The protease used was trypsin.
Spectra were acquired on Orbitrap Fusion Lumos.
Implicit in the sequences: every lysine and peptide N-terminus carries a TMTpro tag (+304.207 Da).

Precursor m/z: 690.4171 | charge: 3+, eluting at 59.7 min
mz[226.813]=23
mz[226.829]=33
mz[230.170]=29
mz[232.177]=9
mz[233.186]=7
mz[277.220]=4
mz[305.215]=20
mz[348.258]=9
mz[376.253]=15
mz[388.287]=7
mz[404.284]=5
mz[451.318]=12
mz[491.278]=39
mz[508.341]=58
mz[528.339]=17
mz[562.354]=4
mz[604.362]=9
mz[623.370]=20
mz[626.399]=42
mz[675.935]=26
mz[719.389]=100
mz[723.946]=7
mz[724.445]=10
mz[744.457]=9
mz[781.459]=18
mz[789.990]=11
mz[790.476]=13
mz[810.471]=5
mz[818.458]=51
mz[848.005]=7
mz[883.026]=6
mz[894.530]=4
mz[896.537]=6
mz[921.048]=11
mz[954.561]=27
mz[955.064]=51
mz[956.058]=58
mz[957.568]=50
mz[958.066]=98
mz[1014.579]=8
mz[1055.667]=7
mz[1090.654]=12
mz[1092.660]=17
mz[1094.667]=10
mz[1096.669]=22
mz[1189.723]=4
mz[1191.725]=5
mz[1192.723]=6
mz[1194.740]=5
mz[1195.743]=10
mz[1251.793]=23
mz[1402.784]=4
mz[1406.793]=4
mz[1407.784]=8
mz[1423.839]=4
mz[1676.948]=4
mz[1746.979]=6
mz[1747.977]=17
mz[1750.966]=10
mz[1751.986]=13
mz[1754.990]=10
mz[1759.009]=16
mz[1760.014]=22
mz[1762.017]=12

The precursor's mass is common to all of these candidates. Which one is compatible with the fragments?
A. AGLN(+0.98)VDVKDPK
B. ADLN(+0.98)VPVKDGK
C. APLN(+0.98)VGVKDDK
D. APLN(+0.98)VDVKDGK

ADLN(+0.98)VPVKDGK, option B. Matches (b and y ions) = 2 for A, 17 for B, 2 for C and 9 for D.

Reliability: secure
Peak identities:
451.318 y1
508.341 y2
623.370 y3
1055.667 y4
528.339 y4++
1251.793 y6
626.399 y6++
675.935 y7++
789.990 y9++
376.253 b1
491.278 b2
604.362 b3
719.389 b4
818.458 b5
1014.579 b7
723.946 b8++
781.459 b9++
724.445 y8-H2O++
348.258 a1
744.457 int. PVKD
305.215 whole tag